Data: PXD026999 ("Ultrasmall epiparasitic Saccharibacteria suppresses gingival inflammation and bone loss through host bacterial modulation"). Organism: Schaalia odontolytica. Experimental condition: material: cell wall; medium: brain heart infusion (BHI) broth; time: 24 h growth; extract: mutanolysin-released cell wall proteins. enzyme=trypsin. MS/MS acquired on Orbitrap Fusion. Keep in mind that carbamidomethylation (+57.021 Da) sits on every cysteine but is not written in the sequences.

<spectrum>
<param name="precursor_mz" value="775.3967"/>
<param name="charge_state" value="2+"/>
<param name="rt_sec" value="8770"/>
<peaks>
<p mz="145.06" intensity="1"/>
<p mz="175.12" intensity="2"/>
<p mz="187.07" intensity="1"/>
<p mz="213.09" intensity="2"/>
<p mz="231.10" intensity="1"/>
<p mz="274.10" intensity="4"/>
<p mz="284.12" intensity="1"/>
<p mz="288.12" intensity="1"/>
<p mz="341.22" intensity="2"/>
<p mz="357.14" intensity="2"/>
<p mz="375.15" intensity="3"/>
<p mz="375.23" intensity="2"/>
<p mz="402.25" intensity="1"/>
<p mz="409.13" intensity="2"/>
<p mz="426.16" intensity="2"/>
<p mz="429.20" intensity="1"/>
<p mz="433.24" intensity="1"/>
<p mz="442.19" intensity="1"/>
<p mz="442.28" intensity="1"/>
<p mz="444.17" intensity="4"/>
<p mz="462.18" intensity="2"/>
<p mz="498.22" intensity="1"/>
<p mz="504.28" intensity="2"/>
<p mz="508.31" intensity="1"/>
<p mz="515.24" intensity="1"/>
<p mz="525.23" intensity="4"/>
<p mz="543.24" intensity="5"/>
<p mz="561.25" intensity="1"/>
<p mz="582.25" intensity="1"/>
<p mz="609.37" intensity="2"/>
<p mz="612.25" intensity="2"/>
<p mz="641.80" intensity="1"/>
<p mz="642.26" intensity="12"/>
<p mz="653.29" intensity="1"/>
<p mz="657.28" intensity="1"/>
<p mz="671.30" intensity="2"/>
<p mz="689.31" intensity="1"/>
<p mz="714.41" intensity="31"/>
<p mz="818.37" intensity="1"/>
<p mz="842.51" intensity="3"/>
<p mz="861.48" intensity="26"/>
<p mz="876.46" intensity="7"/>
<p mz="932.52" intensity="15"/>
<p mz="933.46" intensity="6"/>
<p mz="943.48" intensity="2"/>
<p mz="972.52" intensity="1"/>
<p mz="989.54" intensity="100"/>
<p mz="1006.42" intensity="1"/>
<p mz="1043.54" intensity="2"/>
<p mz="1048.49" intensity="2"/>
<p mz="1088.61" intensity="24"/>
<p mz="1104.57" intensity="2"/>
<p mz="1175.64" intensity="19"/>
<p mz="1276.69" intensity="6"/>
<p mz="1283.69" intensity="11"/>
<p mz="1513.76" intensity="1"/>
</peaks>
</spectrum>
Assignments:
175.12	y1+ +R
375.23	y3+ +TV
504.28	y4+ +E
714.41	y6+ +PI
861.48	y7+ +F
932.52	y8+ +A
989.54	y9+ +G
1088.61	y10+ +V
1175.64	y11+ +S
1276.69	y12+ +T
145.06	b2+ +SG
274.10	b3+ +E
375.15	b4+ +T
462.18	b5+ +S
561.25	b6+ +V
689.31	b8+ +GA
972.52	y9-NH3+
357.14	b4-H2O+
444.17	b5-H2O+
543.24	b6-H2O+
671.30	b8-H2O+
818.37	b9-H2O+
187.07	internal-GE
213.09	internal-ET-H2O
231.10	internal-ET
288.12	internal-GET
Candidate peptides:
* SGETSVGAFPIETVR: 0.99
Theoretical neutral mass: 1548.7784 Da | Matched intensity: 77% | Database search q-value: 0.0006 | Specificity: one end was not made by the enzyme